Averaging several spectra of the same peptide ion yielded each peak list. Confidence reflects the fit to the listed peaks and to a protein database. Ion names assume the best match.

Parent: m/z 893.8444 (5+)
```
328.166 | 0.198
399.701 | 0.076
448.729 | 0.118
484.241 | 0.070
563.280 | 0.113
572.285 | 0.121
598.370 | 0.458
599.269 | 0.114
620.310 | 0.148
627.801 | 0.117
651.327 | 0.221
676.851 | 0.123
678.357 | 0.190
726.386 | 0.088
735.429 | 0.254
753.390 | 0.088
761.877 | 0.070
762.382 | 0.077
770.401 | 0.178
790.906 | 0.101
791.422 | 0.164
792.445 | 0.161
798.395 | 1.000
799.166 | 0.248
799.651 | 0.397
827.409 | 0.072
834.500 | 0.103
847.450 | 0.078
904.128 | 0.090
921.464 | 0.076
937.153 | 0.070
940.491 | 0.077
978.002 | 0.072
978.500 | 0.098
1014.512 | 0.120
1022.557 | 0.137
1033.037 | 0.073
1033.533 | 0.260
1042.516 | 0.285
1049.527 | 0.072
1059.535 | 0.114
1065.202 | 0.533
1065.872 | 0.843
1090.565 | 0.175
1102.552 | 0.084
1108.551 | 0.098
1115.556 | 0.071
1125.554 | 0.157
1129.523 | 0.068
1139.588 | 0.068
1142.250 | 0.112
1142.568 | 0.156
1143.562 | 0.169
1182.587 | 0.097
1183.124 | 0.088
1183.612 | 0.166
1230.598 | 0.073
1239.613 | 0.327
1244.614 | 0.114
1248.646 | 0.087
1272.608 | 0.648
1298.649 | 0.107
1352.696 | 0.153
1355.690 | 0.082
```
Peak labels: 798.40: b6 | 1272.61: b10 | 1065.20: y29+++ | 598.37: y5 | 1239.61: y11 | 1042.52: b8 | 735.43: y6 | 651.33: b5 | 770.40: a6 | 1090.57: y19++ | 1143.56: b9 | 1183.61: y21++ isotope | 1125.55: b9-H2O | 1352.70: y12 | 620.31: y11++ | 1022.56: y9 | 676.85: y12++ | 572.29: b9++ | 1014.51: a8 | 627.80: b10-H2O++ | 1244.61: a10 | 599.27: PSAEVD internal | 563.28: b9-H2O++ | 834.50: y7 | 790.91: y14++ | 1182.59: y10 | 904.13: y24+++ | 1183.12: y21++ | 726.39: y13++ | 1248.65: y22++ | 1355.69: y24++ | 847.45: y15++ | 940.49: y16++ | 399.70: b6++ | 1115.56: a9 | 937.15: y25+++ | 484.24: PSAEV internal
Peptide: FRPSYFPFTEPSAEVDVMGKN(+0.98)GKWLEVLGC(+57.02)GMVHPNVLR - 99%
PTMs: deamidation on N21 and carbamidomethylation on C30; Molecular formula: C203H306N52O56S3; Bond coverage: 21 of 38; Source protein: Phenylalanine--tRNA ligase alpha subunit (pheS, P08312)

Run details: The specimen is from Escherichia coli. MS/MS fragmentation: HCD.